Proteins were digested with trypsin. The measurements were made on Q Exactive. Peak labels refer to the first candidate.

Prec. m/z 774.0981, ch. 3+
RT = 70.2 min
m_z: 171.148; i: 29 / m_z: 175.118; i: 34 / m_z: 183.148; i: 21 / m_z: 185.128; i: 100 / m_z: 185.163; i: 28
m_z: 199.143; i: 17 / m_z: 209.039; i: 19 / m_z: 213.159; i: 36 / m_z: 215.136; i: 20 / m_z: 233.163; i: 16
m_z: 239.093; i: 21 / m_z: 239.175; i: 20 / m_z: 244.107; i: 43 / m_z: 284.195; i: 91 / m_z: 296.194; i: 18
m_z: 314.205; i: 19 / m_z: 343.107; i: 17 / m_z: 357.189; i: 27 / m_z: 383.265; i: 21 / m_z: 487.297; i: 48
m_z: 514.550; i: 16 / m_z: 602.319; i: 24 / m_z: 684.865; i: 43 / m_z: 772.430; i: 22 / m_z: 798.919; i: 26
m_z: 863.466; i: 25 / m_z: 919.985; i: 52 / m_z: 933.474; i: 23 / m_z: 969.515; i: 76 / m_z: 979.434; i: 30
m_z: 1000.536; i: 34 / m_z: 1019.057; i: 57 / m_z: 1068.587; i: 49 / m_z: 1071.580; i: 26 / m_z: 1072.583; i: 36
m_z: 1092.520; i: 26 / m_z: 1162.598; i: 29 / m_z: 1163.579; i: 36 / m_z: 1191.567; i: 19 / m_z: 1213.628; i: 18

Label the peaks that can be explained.
171.148,int VV-28
175.118,y1
185.128,b2
185.163,int IV-28
199.143,int VV
213.159,int IV
284.195,b3
383.265,b4
487.297,y4
602.319,y5
684.865,y12^2+
798.919,y14^2+
919.985,y16^2+
969.515,y17^2+
1000.536,y9
1019.057,y18^2+
1068.587,y19^2+

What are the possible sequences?
AIVVVNKIDRPDAVIDDVVNR, 0.99

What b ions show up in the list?
b2, b3 and b4.